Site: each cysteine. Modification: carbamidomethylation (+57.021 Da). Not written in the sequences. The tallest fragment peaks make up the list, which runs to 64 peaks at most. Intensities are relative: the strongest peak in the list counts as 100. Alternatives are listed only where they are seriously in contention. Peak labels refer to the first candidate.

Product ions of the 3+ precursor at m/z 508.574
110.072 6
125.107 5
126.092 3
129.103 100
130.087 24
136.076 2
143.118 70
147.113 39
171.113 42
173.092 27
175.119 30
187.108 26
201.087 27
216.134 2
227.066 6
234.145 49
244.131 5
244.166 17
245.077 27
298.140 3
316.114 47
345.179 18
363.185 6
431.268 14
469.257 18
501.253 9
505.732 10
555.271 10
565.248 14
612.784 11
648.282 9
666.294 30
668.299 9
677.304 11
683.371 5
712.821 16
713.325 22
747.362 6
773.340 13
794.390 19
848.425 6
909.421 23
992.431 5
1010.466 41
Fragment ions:
- 129.10: y1-H2O+
- 130.09: y1-NH3+
- 143.12: a2+
- 147.11: y1+
- 171.11: b2+
- 173.09: y3-H2O++
- 201.09: internal AE
- 216.13: y2-H2O+
- 227.07: internal EN[Deamidated]-H2O
- 234.15: y2+
- 244.13: internal DK
- 245.08: internal EN[Deamidated]
- 316.11: internal AEN[Deamidated]
- 345.18: y3-H2O+
- 363.19: y3+
- 505.73: y9++
- 555.27: y10++
- 565.25: y5+
- 612.78: y11++
- 648.28: y6-H2O+
- 666.29: y6+
- 668.30: y12-H2O++
- 677.30: y12++
- 712.82: y13++
- 713.33: y13++ 13C
- 794.39: y7+
- 909.42: y8+
- 1010.47: y9+
Matches:
- VAEN[Deamidated]VTDKTSDESK	confident, 99%
Modifications: deamidation on N4; Intensity explained: 81%; Bonds covered: 12 of 13; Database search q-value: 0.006; From protein: Uncharacterized protein (LMXM_34_4710, E9B700); Location: 555-568; Taxon: Leishmania mexicana

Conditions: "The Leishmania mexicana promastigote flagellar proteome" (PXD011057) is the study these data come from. Species: Leishmania mexicana MHOM/GT/2001/U1103. The study defines the protein composition of the Leishmania mexicana promastigote flagellum. Promastigotes were deflagellated by calcium shock and mechanical shearing; isolated flagella and deflagellated cell bodies were each split into detergent-soluble and detergent-insoluble fractions, and the four fractions were compared by label-free spectral index quantitation (SINQ) to find proteins enriched in each. The sample: run type: fraction series; time: promastigote stage; material: deflagellated cell bodies; extract: detergent-soluble (1% octylglucoside supernatant); fraction: gel slice 3. The proteins underwent trypsin digestion. The experiment used Q Exactive as its mass spectrometer.